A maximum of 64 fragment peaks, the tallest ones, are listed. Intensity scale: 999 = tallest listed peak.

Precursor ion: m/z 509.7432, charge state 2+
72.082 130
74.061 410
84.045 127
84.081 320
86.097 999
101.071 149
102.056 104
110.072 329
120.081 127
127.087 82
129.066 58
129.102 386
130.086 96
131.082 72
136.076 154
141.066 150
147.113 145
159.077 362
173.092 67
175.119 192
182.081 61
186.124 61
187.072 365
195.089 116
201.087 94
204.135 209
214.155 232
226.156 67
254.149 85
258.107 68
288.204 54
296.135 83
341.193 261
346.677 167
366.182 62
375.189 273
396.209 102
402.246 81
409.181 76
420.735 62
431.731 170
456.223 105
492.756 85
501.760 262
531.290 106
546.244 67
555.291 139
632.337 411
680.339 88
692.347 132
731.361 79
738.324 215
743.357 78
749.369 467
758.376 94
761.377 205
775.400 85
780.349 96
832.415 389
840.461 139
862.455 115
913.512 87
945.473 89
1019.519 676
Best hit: GEAETENIR
Confidence: confident
Modified residues: none
Elemental formula: C40H67N13O18
Cleavages seen: 7 of 8
Observed mass: 1017.472 Da
What each peak is:
- immonium T, 74.061
- immonium E-H2O, 84.045
- immonium L/I, 86.097
- immonium E, 102.056
- a2, 159.077
- y1, 175.119
- b2, 187.072
- b3, 258.107
- y2, 288.204
- y3, 402.246
- y4, 531.290
- y5, 632.337
- y6, 761.377
- y7, 832.415

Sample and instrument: The sample was sourced from Enterobacter cloacae. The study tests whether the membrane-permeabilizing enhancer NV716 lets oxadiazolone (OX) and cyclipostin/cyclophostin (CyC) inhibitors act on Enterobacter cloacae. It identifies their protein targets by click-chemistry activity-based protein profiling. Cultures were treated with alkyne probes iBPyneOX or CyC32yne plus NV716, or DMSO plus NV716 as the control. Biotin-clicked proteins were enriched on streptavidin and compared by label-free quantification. For digestion, trypsin was used. Data acquired on Q Exactive Plus. Multiply charged fragments may be listed at their singly charged m/z, since the data were charge-deconvoluted.